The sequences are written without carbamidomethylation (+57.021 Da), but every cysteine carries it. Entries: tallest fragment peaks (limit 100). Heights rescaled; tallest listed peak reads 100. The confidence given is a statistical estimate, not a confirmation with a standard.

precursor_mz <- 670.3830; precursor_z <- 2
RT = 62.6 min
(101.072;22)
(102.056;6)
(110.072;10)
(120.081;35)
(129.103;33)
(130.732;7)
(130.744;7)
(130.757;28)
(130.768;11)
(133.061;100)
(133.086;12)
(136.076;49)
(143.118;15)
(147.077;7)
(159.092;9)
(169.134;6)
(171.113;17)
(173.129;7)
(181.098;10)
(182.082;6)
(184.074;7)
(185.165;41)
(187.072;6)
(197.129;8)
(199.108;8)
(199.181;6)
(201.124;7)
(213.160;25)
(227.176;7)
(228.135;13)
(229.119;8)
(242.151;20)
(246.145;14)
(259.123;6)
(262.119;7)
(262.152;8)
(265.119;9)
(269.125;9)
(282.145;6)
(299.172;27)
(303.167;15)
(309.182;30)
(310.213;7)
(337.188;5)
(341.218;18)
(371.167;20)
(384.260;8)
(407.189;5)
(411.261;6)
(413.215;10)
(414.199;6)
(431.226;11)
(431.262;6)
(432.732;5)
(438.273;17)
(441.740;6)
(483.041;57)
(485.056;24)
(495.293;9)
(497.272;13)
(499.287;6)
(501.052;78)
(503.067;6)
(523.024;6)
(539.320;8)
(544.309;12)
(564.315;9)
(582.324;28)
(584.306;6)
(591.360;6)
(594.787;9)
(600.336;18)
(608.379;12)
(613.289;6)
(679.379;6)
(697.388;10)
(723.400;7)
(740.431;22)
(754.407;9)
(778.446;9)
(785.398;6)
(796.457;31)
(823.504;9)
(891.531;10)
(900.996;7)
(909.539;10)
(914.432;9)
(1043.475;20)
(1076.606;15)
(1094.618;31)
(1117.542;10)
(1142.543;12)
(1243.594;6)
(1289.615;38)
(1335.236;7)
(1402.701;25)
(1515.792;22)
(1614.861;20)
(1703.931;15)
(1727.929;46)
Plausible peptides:
* LVQGTTPVLQGLN | 99%
PTMs: none | Formula: C59H102N16O19 | Monoisotopic mass: 1338.7507 Da | Mass error: +0.5 ppm | Explained intensity: 37% | Organism: Homo sapiens | Neutral mass: 1338.751 Da
Assigned peaks: y1 = 133.061 | a2 = 185.165 | b11 = 1094.618 | b8 = 796.457 | b6-H2O = 582.324 | internal-LQG = 299.172 | b2 = 213.160 | immonium Q = 101.072 | y7 = 740.431 | b6 = 600.336 | b3 = 341.218 | internal-PVLQ = 438.273 | b11-H2O = 1076.606 | y3 = 303.167 | y2 = 246.145 | y2-H2O = 228.135 | internal-PVLQGL = 608.379 | y5 = 544.309 | y4 = 431.226 | b7 = 697.388 | b9 = 909.539 | y4-H2O = 413.215 | b9-H2O = 891.531 | internal-PVLQG = 495.293 | b8-H2O = 778.446 | y2-NH3 = 229.119 | y7-NH3 = 723.400 | internal-PVL = 310.213 | b5 = 499.287 | b7-H2O = 679.379 | y4-NH3 = 414.199 | internal-TPVL = 411.261

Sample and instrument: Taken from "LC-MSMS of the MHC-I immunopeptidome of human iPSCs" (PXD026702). The biological source of the sample is Homo sapiens. Sample details: strain: Fibro-iPSC; material: cells; treatment: untreated; extract: MHC class I immunoprecipitation (W6/32). The experiment did not involve protease digestion of the sample. MS used: Q Exactive HF.